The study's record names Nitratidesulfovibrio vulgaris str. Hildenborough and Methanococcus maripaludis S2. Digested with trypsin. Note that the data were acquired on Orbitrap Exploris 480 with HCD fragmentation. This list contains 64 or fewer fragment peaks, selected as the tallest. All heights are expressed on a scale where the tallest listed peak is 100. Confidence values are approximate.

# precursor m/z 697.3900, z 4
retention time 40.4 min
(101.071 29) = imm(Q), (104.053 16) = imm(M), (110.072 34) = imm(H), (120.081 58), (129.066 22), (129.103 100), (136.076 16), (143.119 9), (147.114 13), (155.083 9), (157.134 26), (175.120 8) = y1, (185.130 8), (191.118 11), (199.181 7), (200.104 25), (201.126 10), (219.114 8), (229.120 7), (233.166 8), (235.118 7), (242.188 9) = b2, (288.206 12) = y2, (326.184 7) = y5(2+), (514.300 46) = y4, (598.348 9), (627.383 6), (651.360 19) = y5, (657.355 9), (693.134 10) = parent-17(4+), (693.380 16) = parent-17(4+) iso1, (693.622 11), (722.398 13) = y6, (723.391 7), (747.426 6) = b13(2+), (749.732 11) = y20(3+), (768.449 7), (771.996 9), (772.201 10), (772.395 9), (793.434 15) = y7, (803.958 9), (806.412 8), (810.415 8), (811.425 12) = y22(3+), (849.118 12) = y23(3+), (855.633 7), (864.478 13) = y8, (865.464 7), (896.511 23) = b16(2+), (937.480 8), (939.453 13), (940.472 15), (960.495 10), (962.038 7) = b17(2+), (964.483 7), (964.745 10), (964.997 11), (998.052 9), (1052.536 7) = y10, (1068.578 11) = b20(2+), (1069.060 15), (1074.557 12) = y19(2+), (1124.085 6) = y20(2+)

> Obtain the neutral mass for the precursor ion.
2785.531 Da = 4 × (m/z − 1.00728).

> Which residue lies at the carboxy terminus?
R, arginine.

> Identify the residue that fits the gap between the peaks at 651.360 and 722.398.
Difference 71.038, in line with alanine (A) (residue mass 71.037).

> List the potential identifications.
KLINAVENVVREQLQGMAAAHPELR - 99%